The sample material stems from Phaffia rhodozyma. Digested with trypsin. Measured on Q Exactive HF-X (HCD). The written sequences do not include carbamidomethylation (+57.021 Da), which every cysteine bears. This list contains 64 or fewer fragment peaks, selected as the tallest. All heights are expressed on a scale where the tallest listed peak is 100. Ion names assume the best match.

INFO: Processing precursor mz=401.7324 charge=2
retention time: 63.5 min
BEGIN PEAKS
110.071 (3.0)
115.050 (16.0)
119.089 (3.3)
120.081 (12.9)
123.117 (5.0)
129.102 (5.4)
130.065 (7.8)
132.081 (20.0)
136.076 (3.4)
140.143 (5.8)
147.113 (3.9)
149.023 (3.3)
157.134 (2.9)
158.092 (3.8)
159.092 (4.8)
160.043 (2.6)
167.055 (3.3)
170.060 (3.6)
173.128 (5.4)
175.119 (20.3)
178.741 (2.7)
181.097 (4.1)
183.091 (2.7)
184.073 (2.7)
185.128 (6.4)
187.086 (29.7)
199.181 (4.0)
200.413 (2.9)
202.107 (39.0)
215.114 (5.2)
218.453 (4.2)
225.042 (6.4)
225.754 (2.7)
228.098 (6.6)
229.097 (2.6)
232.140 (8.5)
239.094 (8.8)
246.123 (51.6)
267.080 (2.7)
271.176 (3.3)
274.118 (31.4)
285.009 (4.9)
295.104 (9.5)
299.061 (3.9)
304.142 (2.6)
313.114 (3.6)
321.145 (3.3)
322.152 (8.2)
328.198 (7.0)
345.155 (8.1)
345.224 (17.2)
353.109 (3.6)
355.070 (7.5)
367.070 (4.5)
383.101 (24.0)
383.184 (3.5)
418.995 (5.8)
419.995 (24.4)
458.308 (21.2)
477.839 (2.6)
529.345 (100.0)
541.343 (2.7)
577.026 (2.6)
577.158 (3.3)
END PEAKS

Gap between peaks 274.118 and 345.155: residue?
Peak-to-peak difference 71.037; matches alanine (A), residue mass 71.037.

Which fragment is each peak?
175.119 -> y(1), 232.140 -> y(2), 345.224 -> y(3), 458.308 -> y(4), 529.345 -> y(5), 274.118 -> b(2), 345.155 -> b(3), 158.092 -> y(1)-NH3, 215.114 -> y(2)-NH3, 328.198 -> y(3)-NH3, 246.123 -> a(2), 157.134 -> internal AI-CO, 185.128 -> internal AI, 159.092 -> immonium W

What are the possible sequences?
SWAIIGR (confident)

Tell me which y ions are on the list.
y1, y2, y3, y4 and y5.